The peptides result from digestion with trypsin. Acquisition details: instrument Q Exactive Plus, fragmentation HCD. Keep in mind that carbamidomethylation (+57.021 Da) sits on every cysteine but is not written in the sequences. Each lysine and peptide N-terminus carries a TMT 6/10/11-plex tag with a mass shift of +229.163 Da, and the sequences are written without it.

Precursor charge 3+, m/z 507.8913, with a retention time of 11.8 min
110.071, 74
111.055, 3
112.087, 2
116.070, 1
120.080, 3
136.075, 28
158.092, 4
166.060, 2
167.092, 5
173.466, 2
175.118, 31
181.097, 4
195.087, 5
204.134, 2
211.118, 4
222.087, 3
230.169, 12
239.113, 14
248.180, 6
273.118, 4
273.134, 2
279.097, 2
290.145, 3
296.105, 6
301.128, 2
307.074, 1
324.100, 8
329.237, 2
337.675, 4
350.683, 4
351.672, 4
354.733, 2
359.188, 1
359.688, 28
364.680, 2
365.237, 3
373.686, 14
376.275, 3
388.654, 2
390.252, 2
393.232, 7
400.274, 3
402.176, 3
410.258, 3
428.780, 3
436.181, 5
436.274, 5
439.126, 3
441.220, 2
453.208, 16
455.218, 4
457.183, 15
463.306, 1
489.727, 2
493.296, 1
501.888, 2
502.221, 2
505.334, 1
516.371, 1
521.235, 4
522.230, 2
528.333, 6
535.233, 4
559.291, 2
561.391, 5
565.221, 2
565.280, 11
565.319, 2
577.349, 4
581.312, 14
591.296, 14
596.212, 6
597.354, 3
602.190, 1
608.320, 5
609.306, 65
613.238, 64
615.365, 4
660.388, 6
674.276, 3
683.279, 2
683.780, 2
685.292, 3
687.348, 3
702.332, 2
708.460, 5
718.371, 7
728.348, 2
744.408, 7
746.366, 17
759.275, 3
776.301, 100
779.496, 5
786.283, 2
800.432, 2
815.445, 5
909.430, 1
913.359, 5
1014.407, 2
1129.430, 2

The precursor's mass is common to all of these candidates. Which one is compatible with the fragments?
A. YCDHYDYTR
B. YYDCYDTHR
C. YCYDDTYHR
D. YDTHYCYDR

It's D: YDTHYCYDR. Matched b and y ions: 5 for A, 5 for B, 5 for C and 19 for D.

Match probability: 0.99
Annotation: 110.071 [immonium H], 112.087 [immonium R-NH3], 136.075 [immonium Y], 158.092 [y1-NH3], 175.118 [y1], 211.118 [int(TH-CO)], 230.169 [intact tag], 239.113 [int(TH)], 273.118 [y2-NH3], 273.134 [int(HY-CO)], 279.097 [int(YD)], 290.145 [y2], 296.105 [int(YC-CO)], 301.128 [int(HY)], 324.100 [int(YC)], 364.680 [b4-H2O++], 365.237 [a1], 373.686 [b4++], 388.654 [y5++], 393.232 [b1], 402.176 [int(THY)], 436.181 [y3-NH3], 439.126 [int(CYD)], 453.208 [y3], 455.218 [b5++], 457.183 [y6++], 501.888 [precursor-H2O+++], 502.221 [precursor-H2O+++ 13C], 535.233 [b6++], 565.221 [y8++], 581.312 [a3], 591.296 [b3-H2O], 596.212 [y4-NH3], 602.190 [int(YCYD)], 609.306 [b3], 613.238 [y4], 674.276 [b8++], 718.371 [a4], 728.348 [b4-H2O], 746.366 [b4], 759.275 [y5-NH3], 776.301 [y5], 909.430 [b5], 913.359 [y6], 1014.407 [y7], 1129.430 [y8]